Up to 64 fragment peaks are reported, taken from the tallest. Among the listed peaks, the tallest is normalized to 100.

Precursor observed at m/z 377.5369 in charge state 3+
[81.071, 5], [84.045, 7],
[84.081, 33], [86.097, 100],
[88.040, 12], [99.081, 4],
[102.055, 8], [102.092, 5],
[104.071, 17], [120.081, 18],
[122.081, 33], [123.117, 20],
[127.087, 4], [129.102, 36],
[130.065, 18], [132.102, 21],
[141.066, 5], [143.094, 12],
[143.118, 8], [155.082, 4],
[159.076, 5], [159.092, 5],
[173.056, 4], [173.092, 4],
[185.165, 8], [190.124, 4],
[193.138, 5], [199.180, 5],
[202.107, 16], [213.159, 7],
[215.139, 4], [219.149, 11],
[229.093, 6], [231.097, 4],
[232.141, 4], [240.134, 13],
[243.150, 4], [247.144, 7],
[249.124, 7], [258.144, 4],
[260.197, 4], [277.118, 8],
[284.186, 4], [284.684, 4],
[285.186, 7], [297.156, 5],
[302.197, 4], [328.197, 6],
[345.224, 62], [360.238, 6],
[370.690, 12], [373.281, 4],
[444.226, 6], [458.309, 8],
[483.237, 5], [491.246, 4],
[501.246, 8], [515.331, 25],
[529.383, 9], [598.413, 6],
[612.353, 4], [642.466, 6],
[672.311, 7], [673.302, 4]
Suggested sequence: KEWGDGIRGL
Reliability: 99%
Runners-up: none
Mods: none; Chemical formula: C50H79N15O15; Error: +0.8 ppm; Matched intensity: 46%; Bond coverage: 7 of 9; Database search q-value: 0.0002
Ion assignments: 132.102 is y1, 345.224 is y3, 458.309 is y4, 515.331 is y5, 258.144 is b2, 444.226 is b3, 501.246 is b4, 328.197 is y3-NH3, 612.353 is y6-H2O, 240.134 is b2-H2O, 483.237 is b4-H2O, 491.246 is b9-H2O(2+), 84.045 is immonium E-H2O, 84.081 is immonium K-NH3, 86.097 is immonium L/I, 88.040 is immonium D, 102.055 is immonium E, 159.092 is immonium W

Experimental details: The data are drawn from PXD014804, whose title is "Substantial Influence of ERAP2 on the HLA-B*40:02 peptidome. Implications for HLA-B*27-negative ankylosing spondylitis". Taxonomy: Homo sapiens. Sample preparation did not include digestion with a protease. Acquired on Q Exactive with HCD.